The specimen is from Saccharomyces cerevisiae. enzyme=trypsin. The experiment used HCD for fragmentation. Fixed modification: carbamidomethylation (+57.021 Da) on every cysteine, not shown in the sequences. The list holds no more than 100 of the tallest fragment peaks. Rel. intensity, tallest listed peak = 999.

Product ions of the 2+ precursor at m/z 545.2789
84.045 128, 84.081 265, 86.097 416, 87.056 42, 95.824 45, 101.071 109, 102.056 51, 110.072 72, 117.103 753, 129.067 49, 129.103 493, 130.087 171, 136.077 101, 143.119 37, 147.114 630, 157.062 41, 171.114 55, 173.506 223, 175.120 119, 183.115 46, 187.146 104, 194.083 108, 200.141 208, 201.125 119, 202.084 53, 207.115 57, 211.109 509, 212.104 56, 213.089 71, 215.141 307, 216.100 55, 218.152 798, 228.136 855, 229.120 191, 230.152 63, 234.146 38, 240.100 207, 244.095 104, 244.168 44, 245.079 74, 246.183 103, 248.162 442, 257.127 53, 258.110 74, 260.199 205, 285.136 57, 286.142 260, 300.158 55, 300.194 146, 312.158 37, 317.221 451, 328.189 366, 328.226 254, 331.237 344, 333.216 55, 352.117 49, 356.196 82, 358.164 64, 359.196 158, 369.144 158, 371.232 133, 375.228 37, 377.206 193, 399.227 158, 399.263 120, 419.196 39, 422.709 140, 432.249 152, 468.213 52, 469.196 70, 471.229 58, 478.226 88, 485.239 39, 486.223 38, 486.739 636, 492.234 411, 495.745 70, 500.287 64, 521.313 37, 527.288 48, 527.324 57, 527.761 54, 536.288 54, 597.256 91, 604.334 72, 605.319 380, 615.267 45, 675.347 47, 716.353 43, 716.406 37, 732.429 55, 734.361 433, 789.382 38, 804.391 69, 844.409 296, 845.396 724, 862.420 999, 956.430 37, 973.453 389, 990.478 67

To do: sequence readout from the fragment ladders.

Precursor m/z = 545.2789, charge = 2+, neutral mass = 1088.543 Da.

y ladder, read from the C-terminal end, beginning with water plus a proton (19.018):
y1 147.114: +128.096 = K
y2 248.162: +101.048 = T
y3 377.206: +129.044 = E
y4 492.234: +115.028 = D
y5 605.319: +113.085 = L/I
y6 734.361: +129.042 = E
y7 862.420: +128.059 = Q
y8 990.478: +128.058 = Q
The gap from the last y ion to the whole peptide (MH+) is 99.07, which corresponds to V

Series: b; read from: N-terminus; start: a proton (1.007):
b2 228.136: +227.129 = a mass that would fit A + R, or L/I + N, or Q + V
b3 356.196: +128.060 = Q
b4 485.239: +129.043 = E

The peptide assignment is VQQELDETK, for which the calculated mass is 1088.535 Da. The ladders do not distinguish L from I.

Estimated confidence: 99%
Identified fragments: y7 (862.420) | b2 (228.136) | y7-NH3 (845.396) | y8-H2O++ (486.739) | y1 (147.114) | b2-NH3 (211.109) | y1-H2O (129.103) | y2 (248.162) | y6 (734.361) | Imm-L/I (86.097) | y4 (492.234) | y8-NH3 (973.453) | y5 (605.319) | y7-H2O (844.409) | Imm-K-NH3 (84.081) | a2 (200.141) | int(QE-H2O) (240.100) | y3 (377.206) | int(LD) (229.120) | y1-NH3 (130.087) | y3-H2O (359.196) | y7-H2O++ (422.709) | Imm-E-H2O (84.045) | int(LD-CO) (201.125) | Imm-Q (101.071) | b3 (356.196) | int(QE) (258.110) | int(DE) (245.079) | y8++ (495.745) | y8 (990.478) | int(ELD) (358.164) | y2-H2O (230.152) | int(QQ) (257.127) | b4-NH3 (468.213) | Imm-E (102.056) | y6-H2O (716.353) | b4 (485.239) | int(QELD) (486.223)